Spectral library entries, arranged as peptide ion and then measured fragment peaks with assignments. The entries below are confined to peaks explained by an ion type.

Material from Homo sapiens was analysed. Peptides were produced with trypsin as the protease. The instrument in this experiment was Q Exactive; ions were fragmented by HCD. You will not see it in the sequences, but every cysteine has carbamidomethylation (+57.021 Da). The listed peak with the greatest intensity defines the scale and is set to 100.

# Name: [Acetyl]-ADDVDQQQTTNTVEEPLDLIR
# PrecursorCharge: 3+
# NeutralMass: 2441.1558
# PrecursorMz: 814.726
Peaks
101.0712(5) immonium Q
114.0551(19) b1+
173.1284(5) int. TV-CO
175.1189(15) y1+
187.1076(6) int. DV-CO
198.0872(3) int. TN-H2O
201.1233(5) int. TV
203.0661(11) int. DD-CO
215.1027(4) int. DV
216.0976(7) int. TN
229.0818(24) b2+
229.1179(4) int. VE
231.0610(33) int. DD
241.0817(2) int. EE-H2O
244.0927(8) int. DQ
257.1242(10) int. QQ
259.0920(4) int. EE
288.2027(6) y2+
299.1347(4) int. TTN-H2O
316.1136(10) a3+
317.1449(3) int. TTN
326.1708(5) int. PLD
330.1294(7) int. DDV
343.1617(2) int. VDQ
344.1083(71) b3+
363.7286(14) y6++
372.1512(8) int. DQQ
401.2866(23) y3+
415.1818(19) a4+
418.1932(3) int. TTNT
439.2541(2) int. PLDL
443.1766(30) b4+
445.1558(6) int. DDVD
500.2085(5) int. DQQQ
516.3134(11) y4+
558.2036(3) b5+
629.3972(7) y5+
709.4236(3) y6-NH3+
726.4490(90) y6+
805.9236(3) y14-H2O++
837.4816(5) y7-H2O+
855.4917(37) y7+
869.9509(4) y15-H2O++
942.3746(3) b8+
966.5245(13) y8-H2O+
984.5338(100) y8+
1043.4288(3) b9+
1083.6028(29) y9+
1166.6398(3) y10-H2O+
1184.6501(15) y10+
1280.6835(5) y11-H2O+
1281.6759(6) y11-NH3+
1298.6937(13) y11+
1381.7318(3) y12-H2O+
1382.7260(4) y12-NH3+
1399.7416(8) y12+
1482.7789(3) y13-H2O+
1483.7728(4) y13-NH3+
1500.7885(7) y13+
1611.8297(2) y14-NH3+
Confidence: very high

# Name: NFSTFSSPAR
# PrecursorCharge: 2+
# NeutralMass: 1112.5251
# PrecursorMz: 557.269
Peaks
120.0807(35) immonium F
175.1187(7) y1+
207.1123(2) int. FS-CO
217.0969(16) int. FS-H2O
234.1232(67) a2+
235.1086(2) int. FS
245.0918(10) b2-NH3+
262.1182(24) b2+
326.1819(12) y3-NH3+
331.1394(7) b3-H2O+
332.1229(2) b3-NH3+
343.2079(10) y3+
349.1499(3) b3+
374.1920(2) y7-H2O++
413.2126(3) y4-NH3+
430.2401(11) y4+
432.1856(2) b4-H2O+
517.2718(31) y5+
664.3394(31) y6+
747.3757(2) y7-H2O+
765.3865(37) y7+
834.4091(6) y8-H2O+
852.4182(100) y8+
999.4859(2) y9+
Confidence: very high

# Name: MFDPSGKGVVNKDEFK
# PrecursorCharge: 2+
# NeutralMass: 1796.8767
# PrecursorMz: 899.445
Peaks
104.0530(14) immonium M
120.0807(4) immonium F
129.1021(16) y1-H2O+
130.0861(4) y1-NH3+
147.1125(9) y1+
157.0969(2) int. GV
185.0919(5) int. PS
186.1234(6) int. GK
213.0868(2) int. DP
224.1026(2) int. PSG-H2O
242.1131(4) int. PSG
243.1449(2) int. NK
251.1208(25) a2+
263.1023(4) int. FD
273.1552(3) int. SGK
276.1703(3) y2-H2O+
279.1158(9) b2+
282.1082(2) int. DPS-H2O
294.1807(24) y2+
300.1184(3) int. DPS
370.2078(19) int. PSGK
394.1424(19) b3+
405.2126(9) y3-H2O+
423.2229(9) y3+
427.2293(2) int. PSGKG
520.2393(2) y4-H2O+
526.2975(6) int. PSGKGV
538.2496(11) y4+
578.2259(2) b5+
582.3239(2) y10++
610.8340(6) y11++
635.2441(3) b6+
645.3443(2) y12-H2O++
654.3496(7) y12++
666.3437(6) y5+
688.3341(2) b13++
693.8709(11) y13-H2O++
694.3697(12) y13-NH3++
702.8746(100) y13++
751.3835(2) y14-H2O++
751.8829(3) y14-NH3++
752.8569(3) b14++
760.3892(14) y14++
763.3452(3) b7+
780.3856(12) y6+
820.3638(3) b8+
826.3906(2) b15++
826.8910(3) b15++ isotope
833.9232(5) y15++
861.4459(2) y7-H2O+
879.4551(13) y7+
890.4390(6) precursor-H2O++
890.9382(9) precursor-NH3++
919.4327(5) b9+
978.5236(4) y8+
1017.5356(2) y9-H2O+
1018.5066(5) b10+
1035.5443(29) y9+
1132.5413(2) b11+
1163.6404(4) y10+
1220.6610(7) y11+
1307.6937(6) y12+
1375.6661(4) b13+
1404.7455(14) y13+
1504.7091(4) b14+
1519.7744(3) y14+
Confidence: very high